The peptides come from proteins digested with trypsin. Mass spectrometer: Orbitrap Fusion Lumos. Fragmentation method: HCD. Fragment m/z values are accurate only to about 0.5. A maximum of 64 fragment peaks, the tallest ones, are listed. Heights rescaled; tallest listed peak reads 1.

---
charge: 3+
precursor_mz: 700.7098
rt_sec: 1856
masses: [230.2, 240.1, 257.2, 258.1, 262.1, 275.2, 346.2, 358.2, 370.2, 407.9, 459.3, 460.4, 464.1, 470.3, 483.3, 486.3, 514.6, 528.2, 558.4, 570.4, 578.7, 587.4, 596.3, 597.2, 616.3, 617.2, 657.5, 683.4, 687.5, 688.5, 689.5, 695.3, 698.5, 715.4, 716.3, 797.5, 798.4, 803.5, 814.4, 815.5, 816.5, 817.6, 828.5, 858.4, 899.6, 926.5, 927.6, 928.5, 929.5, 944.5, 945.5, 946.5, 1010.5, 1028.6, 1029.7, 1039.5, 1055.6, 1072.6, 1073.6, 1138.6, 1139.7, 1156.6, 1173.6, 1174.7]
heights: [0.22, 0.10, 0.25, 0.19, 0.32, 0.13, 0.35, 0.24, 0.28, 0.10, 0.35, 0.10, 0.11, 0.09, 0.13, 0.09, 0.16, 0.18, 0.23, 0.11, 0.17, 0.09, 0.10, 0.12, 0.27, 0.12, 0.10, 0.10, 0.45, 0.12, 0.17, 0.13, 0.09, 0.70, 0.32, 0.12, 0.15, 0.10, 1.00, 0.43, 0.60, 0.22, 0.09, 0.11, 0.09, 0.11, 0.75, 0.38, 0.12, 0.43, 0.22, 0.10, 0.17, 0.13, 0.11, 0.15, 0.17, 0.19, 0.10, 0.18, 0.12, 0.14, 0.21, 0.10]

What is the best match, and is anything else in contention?
1) KTEQEVVLTQQEEVLAQK, 99%

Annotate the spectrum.
230.2 (b2), 257.2 (y2-H2O), 275.2 (y2), 346.2 (y3), 358.2 (b6++), 407.9 (b7++), 459.3 (y4), 460.4 (y4 isotope), 558.4 (y5), 587.4 (y10++), 616.3 (b5), 617.2 (b5 isotope), 687.5 (y6), 688.5 (y6 isotope), 715.4 (b6), 716.3 (b6 isotope), 797.5 (b7-NH3), 798.4 (y7-H2O or y14-H2O++), 814.4 (b7), 815.5 (b7 isotope), 816.5 (y7), 817.6 (y7 isotope), 899.6 (a8), 926.5 (y8-H2O), 927.6 (b8), 928.5 (b8 isotope), 944.5 (y8), 945.5 (y8 isotope), 1028.6 (b9), 1029.7 (b9 isotope), 1055.6 (y9-NH3), 1072.6 (y9), 1073.6 (y9 isotope), 1138.6 (b10-H2O), 1139.7 (b10-H2O isotope), 1156.6 (b10), 1173.6 (y10), 1174.7 (y10 isotope)

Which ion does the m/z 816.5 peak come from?
The annotation at m/z 816.5 is y7, which stands for the last 7 residues (EEVLAQK), charge 1+.

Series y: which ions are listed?
y2, y3, y4, y5, y6, y7, y8, y9 and y10.

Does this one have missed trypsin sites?
1, namely after K1.

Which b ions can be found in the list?
b2, b5, b6, b7, b8, b9 and b10.